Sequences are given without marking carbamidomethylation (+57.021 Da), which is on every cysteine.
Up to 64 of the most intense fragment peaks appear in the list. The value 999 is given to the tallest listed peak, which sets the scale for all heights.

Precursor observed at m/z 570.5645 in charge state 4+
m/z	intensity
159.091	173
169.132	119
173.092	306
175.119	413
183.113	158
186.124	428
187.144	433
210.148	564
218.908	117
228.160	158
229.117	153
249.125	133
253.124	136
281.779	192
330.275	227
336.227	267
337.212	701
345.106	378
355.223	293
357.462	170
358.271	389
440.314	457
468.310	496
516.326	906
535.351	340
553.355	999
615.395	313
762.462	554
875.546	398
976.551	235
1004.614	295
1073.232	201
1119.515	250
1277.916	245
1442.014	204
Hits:
- ATLDGGDVLFTGKEIFVGVGKR (90%)
Molecular formula: C103H167N27O31; Error: -1.4 ppm; Bond coverage: 6 of 21; From protein: Dimethylargininase (RRG08_014953, A0AAE0YBX1); Measured neutral mass: 2278.229 Da; Order taken from the database: A1-T2, L3-E14, G18-K21
Matched peaks:
159.091	173	?
169.132	119	?
173.092	306	b2
175.119	413	y1
183.113	158	?
186.124	428	?
187.144	433	?
210.148	564	?
218.908	117	?
228.160	158	?
229.117	153	?
249.125	133	?
253.124	136	?
281.779	192	?
330.275	227	?
336.227	267	?
337.212	701	?
345.106	378	internal-DGGD
355.223	293	?
357.462	170	?
358.271	389	?
440.314	457	?
468.310	496	?
516.326	906	y5
535.351	340	?
553.355	999	?
615.395	313	y6
762.462	554	y7
875.546	398	y8
976.551	235	?
1004.614	295	?
1073.232	201	?
1119.515	250	?
1277.916	245	?
1442.014	204	?

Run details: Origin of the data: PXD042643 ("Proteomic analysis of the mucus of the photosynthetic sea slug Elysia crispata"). Origin (species): Elysia crispata. The sample: material: mucus; time: adult. Enzymatic digestion was performed using trypsin. Fragment spectra were generated by HCD and measured on Q Exactive.